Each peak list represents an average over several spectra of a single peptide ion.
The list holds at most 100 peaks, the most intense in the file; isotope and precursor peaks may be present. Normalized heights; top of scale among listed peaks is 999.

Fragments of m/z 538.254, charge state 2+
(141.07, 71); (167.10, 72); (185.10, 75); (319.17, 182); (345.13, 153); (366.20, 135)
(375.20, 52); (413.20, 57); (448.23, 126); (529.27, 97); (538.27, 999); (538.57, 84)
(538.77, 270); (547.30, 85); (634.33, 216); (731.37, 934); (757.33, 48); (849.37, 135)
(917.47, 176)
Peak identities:
731.37 → y7
634.33 → y6
319.17 → y3
917.47 → y9
345.13 → b4
366.20 → y7²⁺
448.23 → y4
547.30 → y5
141.07 → b2-H2O
757.33 → b8
Peptide candidates:
1. ASGEPSVESGR - very strong, 99%
PTMs: none
Molecular formula: C42H70N14O19
Calculated monoisotopic mass: 1074.4942 Da
Bond coverage: 6 of 10
Order taken from the database: A1-S2, G3-E4, S9-R11

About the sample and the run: Sampled organism(s): Rattus norvegicus. For these spectra the fragmentation method was CID. Expect fragment mass errors of up to 0.5 m/z.